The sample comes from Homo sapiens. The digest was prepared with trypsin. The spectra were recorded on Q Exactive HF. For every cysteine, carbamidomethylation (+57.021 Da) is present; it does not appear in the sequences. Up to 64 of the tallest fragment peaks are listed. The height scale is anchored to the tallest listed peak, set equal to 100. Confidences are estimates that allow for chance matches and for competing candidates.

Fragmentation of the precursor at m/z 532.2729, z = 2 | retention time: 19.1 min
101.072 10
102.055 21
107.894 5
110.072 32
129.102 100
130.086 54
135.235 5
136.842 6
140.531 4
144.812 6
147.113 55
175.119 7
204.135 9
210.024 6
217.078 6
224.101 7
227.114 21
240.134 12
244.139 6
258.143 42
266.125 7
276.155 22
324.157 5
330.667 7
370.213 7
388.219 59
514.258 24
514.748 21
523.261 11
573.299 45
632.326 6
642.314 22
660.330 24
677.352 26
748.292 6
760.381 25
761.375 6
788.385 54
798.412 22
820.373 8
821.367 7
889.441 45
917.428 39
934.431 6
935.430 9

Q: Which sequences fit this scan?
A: SRLSESQEK
Chance of being right: 0.95
Other contenders: -

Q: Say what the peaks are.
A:
| m/z | ion |
|---|---|
| 147.113 | y1 |
| 276.155 | y2 |
| 244.139 | b2 |
| 573.299 | b5 |
| 660.330 | b6 |
| 330.667 | b6^2+ |
| 788.385 | b7 |
| 917.428 | b8 |
| 129.102 | y1-H2O |
| 130.086 | y1-NH3 |
| 258.143 | y2-H2O |
| 227.114 | b2-NH3 |
| 642.314 | b6-H2O |
| 523.261 | precursor-H2O^2+ |
| 101.072 | Q immonium |
| 102.055 | E immonium |